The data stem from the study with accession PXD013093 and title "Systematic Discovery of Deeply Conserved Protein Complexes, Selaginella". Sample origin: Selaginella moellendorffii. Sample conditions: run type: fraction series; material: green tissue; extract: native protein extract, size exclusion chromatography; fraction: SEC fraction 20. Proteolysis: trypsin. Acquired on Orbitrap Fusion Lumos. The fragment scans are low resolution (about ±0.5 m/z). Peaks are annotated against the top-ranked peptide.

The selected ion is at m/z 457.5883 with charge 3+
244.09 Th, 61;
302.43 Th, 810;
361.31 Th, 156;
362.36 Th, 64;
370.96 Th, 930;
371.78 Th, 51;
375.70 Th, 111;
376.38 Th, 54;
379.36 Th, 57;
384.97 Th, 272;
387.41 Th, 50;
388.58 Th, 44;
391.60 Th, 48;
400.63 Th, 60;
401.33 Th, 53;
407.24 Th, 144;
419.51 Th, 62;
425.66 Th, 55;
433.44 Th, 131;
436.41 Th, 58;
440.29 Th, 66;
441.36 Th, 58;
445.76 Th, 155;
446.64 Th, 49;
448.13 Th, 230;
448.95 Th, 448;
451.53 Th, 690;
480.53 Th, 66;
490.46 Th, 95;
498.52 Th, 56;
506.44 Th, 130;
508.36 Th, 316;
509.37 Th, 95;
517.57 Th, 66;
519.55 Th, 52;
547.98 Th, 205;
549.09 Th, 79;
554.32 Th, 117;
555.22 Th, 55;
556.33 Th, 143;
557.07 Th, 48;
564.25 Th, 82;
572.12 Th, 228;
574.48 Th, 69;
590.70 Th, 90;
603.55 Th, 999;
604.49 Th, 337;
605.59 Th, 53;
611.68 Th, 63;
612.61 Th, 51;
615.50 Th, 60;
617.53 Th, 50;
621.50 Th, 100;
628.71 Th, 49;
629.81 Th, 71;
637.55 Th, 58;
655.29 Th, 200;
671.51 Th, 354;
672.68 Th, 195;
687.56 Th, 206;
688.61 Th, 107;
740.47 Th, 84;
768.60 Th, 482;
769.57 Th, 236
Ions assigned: y(4) 506.44, y(5) 603.55, b(4) 451.53, b(6) 621.50, b(7) 768.60, b(7)²⁺ 384.97, b(10)²⁺ 556.33, y(5)²⁺ or b(6)-H2O²⁺ 302.43, b(8)²⁺ or b(4)-H2O 433.44, y(5)+i 604.49, b(7)+i 769.57
Top candidate: LAHEIGFPVM(ox)IK
Match confidence: 99%
Mods: oxidation on M10; Elemental formula: C64H103N15O16S; Monoisotopic mass: 1369.7428 Da; Mass error: +0.2 ppm; Intensity explained: 40%; Bonds covered: 5 of 11; Precursor neutral mass: 1369.743 Da